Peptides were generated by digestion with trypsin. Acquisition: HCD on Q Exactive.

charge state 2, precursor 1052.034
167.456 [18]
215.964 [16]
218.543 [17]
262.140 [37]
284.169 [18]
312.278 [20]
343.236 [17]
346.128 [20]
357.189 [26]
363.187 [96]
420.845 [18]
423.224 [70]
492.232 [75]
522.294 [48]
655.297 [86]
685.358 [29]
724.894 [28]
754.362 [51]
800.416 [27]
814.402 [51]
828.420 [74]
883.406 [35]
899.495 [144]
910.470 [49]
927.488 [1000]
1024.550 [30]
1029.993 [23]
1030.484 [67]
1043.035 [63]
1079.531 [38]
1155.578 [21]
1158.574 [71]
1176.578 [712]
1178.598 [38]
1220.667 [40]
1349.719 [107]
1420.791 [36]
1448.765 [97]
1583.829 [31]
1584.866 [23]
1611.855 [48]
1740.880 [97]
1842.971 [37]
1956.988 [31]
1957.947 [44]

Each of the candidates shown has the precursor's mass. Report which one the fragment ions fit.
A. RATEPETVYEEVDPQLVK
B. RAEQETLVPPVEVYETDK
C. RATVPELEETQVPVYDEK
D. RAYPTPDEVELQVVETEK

It is B, RAEQETLVPPVEVYETDK. Ion types: b and y; matched: 1 for A, 19 for B, 1 for C and 1 for D.

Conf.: firm
Fragment matches: y2 262.140, ETD internal 346.128, b3 357.189, y3 363.187, PPVE internal 423.224, y4 492.232, PPVEV internal 522.294, y5 655.297, PPVEVY internal 685.358, b13^2 724.894, y6 754.362, b7 828.420, y7 883.406, a8 899.495, b8-NH3 910.470, b8 927.488, b9 1024.550, precursor-H2O^2 1043.035, y9 1079.531, y10-H2O 1158.574, y10 1176.578, b11 1220.667, b12 1349.719, a13 1420.791, b13 1448.765, b14 1611.855, b15 1740.880, b17 1956.988